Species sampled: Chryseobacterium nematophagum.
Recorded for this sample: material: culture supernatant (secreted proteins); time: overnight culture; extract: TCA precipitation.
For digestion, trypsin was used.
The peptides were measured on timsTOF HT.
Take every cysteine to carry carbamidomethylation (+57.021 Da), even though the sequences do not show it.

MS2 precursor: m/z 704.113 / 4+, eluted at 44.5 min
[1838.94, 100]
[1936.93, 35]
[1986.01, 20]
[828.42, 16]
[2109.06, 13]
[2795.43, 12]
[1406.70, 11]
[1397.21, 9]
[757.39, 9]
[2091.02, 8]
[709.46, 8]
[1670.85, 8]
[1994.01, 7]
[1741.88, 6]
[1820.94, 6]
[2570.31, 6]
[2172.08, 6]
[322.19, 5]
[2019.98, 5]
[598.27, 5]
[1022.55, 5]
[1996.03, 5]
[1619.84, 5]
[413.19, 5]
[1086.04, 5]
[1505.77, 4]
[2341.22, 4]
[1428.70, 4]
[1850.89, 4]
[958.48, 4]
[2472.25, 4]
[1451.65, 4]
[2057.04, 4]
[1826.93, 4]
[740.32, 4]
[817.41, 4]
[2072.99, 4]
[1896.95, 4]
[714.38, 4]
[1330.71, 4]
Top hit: LVEMGINAFPADEYKITDTTESIKK, fairly high
Modifications: none; Chemical formula: C125H201N29O42S; Bonds covered: 10 of 24; Taxon: Chryseobacterium nematophagum; Neutral mass: 2812.423 Da
Fragment annotation:
1022.55 y9
1670.85 y14
1741.88 y15
1838.94 y16
1986.01 y17
2057.04 y18
1086.04 y19^2+
2341.22 y21
2472.25 y22
757.39 b7
828.42 b8
2109.06 b19
1820.94 y16-H2O
958.48 b9-NH3
2091.02 b19-H2O